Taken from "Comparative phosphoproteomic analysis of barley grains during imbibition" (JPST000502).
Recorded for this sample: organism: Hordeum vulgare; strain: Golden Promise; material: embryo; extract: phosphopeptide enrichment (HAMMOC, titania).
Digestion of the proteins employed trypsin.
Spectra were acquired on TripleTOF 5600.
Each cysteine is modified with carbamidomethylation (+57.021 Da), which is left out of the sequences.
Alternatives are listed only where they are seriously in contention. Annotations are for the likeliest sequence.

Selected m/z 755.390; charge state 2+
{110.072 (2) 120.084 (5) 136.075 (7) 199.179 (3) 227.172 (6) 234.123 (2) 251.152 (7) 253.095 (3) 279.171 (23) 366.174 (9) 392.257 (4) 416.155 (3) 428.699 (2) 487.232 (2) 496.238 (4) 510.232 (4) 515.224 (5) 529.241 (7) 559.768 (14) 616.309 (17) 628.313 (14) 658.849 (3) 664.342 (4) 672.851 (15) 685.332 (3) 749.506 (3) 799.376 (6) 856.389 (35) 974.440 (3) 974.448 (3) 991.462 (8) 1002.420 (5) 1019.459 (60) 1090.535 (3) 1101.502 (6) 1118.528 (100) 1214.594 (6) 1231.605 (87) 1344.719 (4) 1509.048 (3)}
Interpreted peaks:
y2 +LF 279.17
y3 +I 392.26
b2 +IH 251.15
b3 +D 366.17
b4 +Y 529.24
b5 +V 628.31
b6 +G 685.33
b7 +N 799.38
b8 +G 856.39
b8^2 428.70
b9 +Y 1019.46
b9^2 510.23
b10 +V 1118.53
b10^2 559.77
b11 +I 1231.61
b11^2 616.31
b12 +L 1344.72
b12^2 672.85
b9-NH3 1002.42
b10-NH3 1101.50
b11-NH3 1214.59
b12-NH3^2 664.34
a9 991.46
a10 1090.54
int HD 253.10
int HDY 416.16
int HDYV 515.22
imm H 110.07
imm F 120.08
imm Y 136.08
Possible sequences:
  IHDYVGNGYVILF - very high, 99%
Modifications: none; Formula: C73H104N16O19; Intensity explained: 94%; Bonds covered: 11 of 12; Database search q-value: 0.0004; Observed mass: 1508.765 Da; Specificity: one end was not made by the enzyme; Residues the ladder does not order: I1-H2